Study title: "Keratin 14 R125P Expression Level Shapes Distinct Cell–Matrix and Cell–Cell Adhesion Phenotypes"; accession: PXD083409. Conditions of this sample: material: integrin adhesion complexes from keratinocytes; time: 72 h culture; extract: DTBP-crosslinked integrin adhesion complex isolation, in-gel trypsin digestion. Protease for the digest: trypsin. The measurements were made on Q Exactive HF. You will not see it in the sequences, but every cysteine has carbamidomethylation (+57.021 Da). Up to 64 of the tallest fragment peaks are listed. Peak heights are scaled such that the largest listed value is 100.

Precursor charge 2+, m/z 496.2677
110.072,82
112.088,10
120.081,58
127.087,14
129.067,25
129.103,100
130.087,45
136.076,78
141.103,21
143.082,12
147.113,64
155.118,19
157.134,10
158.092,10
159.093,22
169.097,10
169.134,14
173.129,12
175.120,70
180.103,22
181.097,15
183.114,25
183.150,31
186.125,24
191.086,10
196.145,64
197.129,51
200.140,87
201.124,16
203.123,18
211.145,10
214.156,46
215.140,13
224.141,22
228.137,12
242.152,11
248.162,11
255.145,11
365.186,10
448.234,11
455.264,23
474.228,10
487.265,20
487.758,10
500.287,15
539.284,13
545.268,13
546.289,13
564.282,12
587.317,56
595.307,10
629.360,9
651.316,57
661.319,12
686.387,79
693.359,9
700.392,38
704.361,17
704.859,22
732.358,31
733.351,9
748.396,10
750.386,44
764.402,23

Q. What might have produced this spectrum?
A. {"QIVSEM(ox)LR": "99%"}

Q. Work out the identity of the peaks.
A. y1 +R (175.120), y4 +EM(ox)L (564.282), y5 +S (651.316), y6 +V (750.386), b2 +QI (242.152), y1-NH3 (158.092), y4-CH4SO (500.287), y5-CH4SO (587.317), y6-CH4SO (686.387), y6-NH3 (733.351), b2-H2O (224.141), b5-H2O (539.284), a2 (214.156), precursor-H2O++ (487.265), precursor-NH3++ (487.758), immonium R-NH3 (112.088)

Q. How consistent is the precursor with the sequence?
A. Error +4.1 ppm vs. calculated m/z 496.2657.

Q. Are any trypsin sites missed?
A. Zero missed sites.

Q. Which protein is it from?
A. AP-2 complex subunit alpha-1 (AP2A1, O95782), residues 404 to 411.